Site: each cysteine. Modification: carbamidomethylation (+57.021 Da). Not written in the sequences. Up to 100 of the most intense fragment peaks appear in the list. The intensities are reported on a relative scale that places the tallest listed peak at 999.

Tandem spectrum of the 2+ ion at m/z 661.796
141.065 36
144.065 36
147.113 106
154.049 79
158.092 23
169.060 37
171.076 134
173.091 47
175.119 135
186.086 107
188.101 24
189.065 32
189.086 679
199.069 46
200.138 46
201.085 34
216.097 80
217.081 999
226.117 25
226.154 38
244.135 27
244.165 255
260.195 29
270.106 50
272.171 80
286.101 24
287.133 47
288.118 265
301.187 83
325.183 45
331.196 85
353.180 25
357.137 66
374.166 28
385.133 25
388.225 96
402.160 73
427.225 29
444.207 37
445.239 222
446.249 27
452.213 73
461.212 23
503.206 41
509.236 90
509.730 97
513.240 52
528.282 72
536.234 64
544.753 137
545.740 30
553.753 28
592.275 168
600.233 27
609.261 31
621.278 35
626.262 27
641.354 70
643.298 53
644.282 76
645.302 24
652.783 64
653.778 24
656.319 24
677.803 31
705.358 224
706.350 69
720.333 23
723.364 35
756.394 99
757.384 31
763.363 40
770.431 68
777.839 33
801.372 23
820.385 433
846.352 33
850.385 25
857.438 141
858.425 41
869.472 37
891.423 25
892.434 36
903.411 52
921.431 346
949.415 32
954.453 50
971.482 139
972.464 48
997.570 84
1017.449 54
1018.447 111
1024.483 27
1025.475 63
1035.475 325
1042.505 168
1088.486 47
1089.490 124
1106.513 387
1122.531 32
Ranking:
1) SEANTDLM(+15.99)GGSPK | 0.99
Theoretical neutral mass: 1321.5820 Da
Intensity explained: 67%
Cleavages seen: 10 of 12
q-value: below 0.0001
Protein's organism: Cricetulus griseus
Neutral mass: 1321.577 Da
Order not fixed by the main ion series: S1-E2
Peaks accounted for: 147.113 y1, 158.092 int. AN-CO, 173.091 int. EA-CO, 186.086 int. AN, 188.101 int. NT-CO, 189.086 a2, 199.069 b2-H2O, 201.085 int. EA, 216.097 int. NT, 217.081 b2, 226.154 y2-H2O, 244.165 y2, 270.106 b3-H2O, 287.133 int. ANT, 288.118 b3, 331.196 y3, 353.180 y7++, 374.166 a4, 385.133 b4-NH3, 402.160 b4, 427.225 y5-H2O, 444.207 int. NTDL, 445.239 y5, 452.213 y9-H2O++, 503.206 b5, 509.236 y10-H2O++, 509.730 y10-NH3++, 544.753 y11-H2O++, 592.275 y6, 705.358 y7, 820.385 y8, 857.438 y9-CH4SO, 921.431 y9, 971.482 y10-CH4SO, 1018.447 y10-NH3, 1035.475 y10, 1089.490 y11-NH3, 1106.513 y11

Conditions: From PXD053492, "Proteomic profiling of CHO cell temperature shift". Species sampled: Cricetulus griseus. Sample details: strain: CHO-K1 (monoclonal antibody producing); material: cells; medium: SFM-II; treatment: temperature shift to 31 °C. Proteins were proteolysed with trypsin. MS instrument: Orbitrap Eclipse | fragmentation: HCD.